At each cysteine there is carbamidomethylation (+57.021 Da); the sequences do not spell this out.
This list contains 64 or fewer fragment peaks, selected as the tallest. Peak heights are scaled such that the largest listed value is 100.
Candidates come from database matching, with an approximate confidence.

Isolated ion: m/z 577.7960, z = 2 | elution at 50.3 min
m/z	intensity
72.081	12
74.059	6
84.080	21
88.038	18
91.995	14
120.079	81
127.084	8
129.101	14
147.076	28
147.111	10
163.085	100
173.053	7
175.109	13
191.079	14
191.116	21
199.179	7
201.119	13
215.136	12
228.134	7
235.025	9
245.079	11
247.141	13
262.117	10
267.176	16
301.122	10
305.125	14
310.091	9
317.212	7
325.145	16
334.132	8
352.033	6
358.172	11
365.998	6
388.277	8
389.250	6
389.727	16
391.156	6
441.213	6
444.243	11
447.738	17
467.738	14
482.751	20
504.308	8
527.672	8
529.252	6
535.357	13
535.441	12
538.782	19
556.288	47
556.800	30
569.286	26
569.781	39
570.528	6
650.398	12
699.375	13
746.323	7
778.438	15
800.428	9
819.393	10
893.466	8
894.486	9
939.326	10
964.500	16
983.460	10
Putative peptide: [Carbamyl]-FADENFIKK (probable, 85%)
Mods: carbamylation on the N-terminus
Molecular formula: C53H79N13O16
Calculated monoisotopic mass: 1153.5768 Da
Matched intensity: 40%
Bond coverage: 5 of 8
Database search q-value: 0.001
Protein match: Peptidyl-prolyl cis-trans isomerase (L484_024957, W9QSX5)
Residues: 91-99
Observed mass: 1153.577 Da
Order taken from the database: E4-N5, F6-K8
Ion assignments:
147.111: y1
535.357: y4
778.438: y6
389.727: y6++
893.466: y7
964.500: y8
482.751: y8++
191.079: b1
262.117: b2
129.101: y1-H2O
163.085: a1
569.286: prec-NH3++
389.250: internal FIK
391.156: internal ENF
84.080: imm(K-NH3)
88.038: imm(D)
120.079: imm(F)

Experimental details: Taxonomy: Morus alba. Conditions of this sample: material: suspension culture cells; extract: total protein, phenol extraction, tryptic digest. Proteins were subjected to digestion with trypsin. Acquired on 6550 iFunnel Q-TOF LC/MS with CID.